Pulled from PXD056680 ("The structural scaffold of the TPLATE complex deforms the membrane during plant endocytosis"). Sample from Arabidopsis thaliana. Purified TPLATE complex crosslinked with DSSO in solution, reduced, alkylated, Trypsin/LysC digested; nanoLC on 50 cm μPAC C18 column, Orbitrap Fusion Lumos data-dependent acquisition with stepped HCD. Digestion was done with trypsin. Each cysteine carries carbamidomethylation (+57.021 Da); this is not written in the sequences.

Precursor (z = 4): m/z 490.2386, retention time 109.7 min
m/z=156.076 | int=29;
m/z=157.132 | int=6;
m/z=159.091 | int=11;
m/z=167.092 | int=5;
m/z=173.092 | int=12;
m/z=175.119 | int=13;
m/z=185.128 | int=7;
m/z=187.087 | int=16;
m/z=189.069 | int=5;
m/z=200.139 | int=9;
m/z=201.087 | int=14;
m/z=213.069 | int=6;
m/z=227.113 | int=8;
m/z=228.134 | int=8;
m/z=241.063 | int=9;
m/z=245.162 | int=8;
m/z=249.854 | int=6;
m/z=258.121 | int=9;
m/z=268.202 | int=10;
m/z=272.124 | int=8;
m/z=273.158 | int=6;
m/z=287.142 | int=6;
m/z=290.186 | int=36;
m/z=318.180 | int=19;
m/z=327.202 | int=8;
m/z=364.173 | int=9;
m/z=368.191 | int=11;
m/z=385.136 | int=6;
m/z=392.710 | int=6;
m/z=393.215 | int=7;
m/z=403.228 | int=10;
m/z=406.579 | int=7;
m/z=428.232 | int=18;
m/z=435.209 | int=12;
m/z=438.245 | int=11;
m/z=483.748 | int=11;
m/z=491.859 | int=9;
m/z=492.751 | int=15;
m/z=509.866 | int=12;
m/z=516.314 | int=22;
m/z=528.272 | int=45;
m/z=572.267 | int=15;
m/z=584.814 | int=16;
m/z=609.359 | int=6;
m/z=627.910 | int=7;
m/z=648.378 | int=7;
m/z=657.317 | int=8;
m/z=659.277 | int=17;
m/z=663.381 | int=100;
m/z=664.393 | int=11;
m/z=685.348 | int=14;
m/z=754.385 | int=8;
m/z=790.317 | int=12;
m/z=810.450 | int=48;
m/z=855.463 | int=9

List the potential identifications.
AWQDTGMLAEAVLHAHAH
Est. probability: 99%

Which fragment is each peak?
| m/z | ion |
|---|---|
| 156.076 | y1 |
| 159.091 | W immonium |
| 227.113 | y2 |
| 258.121 | b2 |
| 272.124 | int AEA |
| 364.173 | y3 |
| 392.710 | y7++ |
| 393.215 | y7++ M+1 |
| 428.232 | y8++ |
| 435.209 | y4 |
| 483.748 | y9-H2O++ |
| 492.751 | y9++ |
| 528.272 | y10++ |
| 572.267 | y5 |
| 584.814 | y11++ |
| 659.277 | b6 |
| 685.348 | y6 |
| 790.317 | b7 |
| 855.463 | y8 |

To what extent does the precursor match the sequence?
theoretical_mz=490.2389; error=-0.6 ppm.